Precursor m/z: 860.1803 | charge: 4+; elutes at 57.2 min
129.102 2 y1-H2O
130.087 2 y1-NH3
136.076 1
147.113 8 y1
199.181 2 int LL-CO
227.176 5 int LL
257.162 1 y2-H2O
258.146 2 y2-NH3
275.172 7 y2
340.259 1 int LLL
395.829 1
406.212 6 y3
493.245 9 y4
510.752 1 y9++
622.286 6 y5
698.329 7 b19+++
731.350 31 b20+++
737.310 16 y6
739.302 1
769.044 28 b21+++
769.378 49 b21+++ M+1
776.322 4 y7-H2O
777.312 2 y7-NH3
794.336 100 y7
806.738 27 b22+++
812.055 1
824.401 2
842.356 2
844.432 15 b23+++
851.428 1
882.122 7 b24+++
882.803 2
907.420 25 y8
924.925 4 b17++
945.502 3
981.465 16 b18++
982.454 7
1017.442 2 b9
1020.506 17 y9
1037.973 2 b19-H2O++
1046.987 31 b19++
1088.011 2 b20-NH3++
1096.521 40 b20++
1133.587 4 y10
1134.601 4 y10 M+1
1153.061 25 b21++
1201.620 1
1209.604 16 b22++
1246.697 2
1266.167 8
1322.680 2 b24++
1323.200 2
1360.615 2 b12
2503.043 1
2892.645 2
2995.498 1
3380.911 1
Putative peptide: VDSDKEDDITELKTGSDLMVLLLLGDESMQK
P(correct): 0.99
Chemical formula: C145H245N35O56S2
Calculated monoisotopic mass: 3436.6841 Da
Mass error: +2.3 ppm
Intensity explained: 93%
Bonds covered: 16 of 30
Protein: Rap1 GTPase-GDP dissociation stimulator 1 (RAP1GDS1, P52306)
Position in protein: 278-308
Protein's organism: Homo sapiens
Observed mass: 3436.692 Da
Residues whose order the peaks leave open: V1-I9, T10-L12, K13-D17

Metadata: The origin of the sample is Homo sapiens. Peptides were produced with trypsin as the protease. Fragmentation was done with HCD.